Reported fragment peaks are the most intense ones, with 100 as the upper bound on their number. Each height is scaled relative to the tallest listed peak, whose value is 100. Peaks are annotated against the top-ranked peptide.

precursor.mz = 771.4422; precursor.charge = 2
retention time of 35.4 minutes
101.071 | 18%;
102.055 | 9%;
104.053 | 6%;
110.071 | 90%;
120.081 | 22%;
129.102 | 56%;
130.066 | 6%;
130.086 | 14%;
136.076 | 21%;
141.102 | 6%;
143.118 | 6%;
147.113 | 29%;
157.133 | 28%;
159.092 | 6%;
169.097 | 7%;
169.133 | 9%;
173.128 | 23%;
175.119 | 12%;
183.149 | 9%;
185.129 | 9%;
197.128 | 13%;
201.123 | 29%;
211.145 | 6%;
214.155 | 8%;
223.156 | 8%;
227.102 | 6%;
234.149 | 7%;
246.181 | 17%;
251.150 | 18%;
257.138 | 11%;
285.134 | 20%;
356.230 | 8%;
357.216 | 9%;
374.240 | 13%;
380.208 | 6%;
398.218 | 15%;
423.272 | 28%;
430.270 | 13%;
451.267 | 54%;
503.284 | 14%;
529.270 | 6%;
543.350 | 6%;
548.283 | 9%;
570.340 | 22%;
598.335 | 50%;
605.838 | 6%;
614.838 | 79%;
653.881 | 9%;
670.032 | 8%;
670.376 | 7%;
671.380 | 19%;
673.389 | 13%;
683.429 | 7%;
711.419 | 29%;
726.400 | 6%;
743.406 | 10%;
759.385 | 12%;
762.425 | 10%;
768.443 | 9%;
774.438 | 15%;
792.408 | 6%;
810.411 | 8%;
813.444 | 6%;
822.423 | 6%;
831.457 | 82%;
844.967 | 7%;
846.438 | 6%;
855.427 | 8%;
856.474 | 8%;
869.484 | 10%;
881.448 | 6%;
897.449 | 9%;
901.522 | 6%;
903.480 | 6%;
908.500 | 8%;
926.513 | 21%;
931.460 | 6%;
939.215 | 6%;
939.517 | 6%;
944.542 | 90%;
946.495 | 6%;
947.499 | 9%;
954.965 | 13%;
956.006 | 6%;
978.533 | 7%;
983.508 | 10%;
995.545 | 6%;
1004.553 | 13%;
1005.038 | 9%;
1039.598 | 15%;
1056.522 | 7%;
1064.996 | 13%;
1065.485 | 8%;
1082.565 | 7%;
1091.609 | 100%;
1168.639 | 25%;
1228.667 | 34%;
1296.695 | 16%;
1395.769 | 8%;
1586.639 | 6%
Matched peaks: y1 +K 147.113; y2 +V 246.181; y3 +Q 374.240; y4 +E 503.284; y6 +GL 673.389; y7 +T 774.438; y8 +G 831.457; y9 +L 944.542; y10 +F 1091.609; y11 +H 1228.667; y11^2 614.838; y12^2 +L 671.380; b2 +SL 201.123; b4 +LH 451.267; b5 +F 598.335; b6 +L 711.419; b7 +G 768.443; b8 +T 869.484; b9 +G 926.513; b10 +L 1039.598; b11 +E 1168.639; b12 +Q 1296.695; b13 +V 1395.769; y1-H2O 129.102; y1-NH3 130.086; y3-H2O 356.230; y3-NH3 357.216; y8-H2O 813.444; y11-H2O^2 605.838; b9-H2O 908.500; a2 173.128; a4 423.272; a5 570.340; precursor-H2O^2 762.425; internal-LH-CO 223.156; internal-LH 251.150; internal-HF-CO 257.138; internal-HF 285.134; internal-LHF 398.218; Imm-Q 101.071; Imm-E 102.055; Imm-H 110.071; Imm-F 120.081
Candidate: SLLHFLGTGLEQVK - near certain, 99%
PTMs: none; Calculated mass: 1540.8613 Da; Precursor mass error: +5.5 ppm; Intensity explained: 71%; From protein: site-specific DNA-methyltransferase (adenine-specific) (Amuc_1905, B2UNK3); Location: 21-34; Organism: Akkermansia muciniphila; Precursor neutral mass: 1540.870 Da

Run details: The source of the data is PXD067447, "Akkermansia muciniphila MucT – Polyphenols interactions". Taxonomy: Akkermansia muciniphila ATCC BAA-835. Sample details: strain: MucT (ATCC BAA-835); material: cells; medium: basal medium; treatment: vehicle control; time: 21 h. Peptides were produced with trypsin as the protease. The mass spectrometer used was Orbitrap Exploris 480, with HCD as the fragmentation method.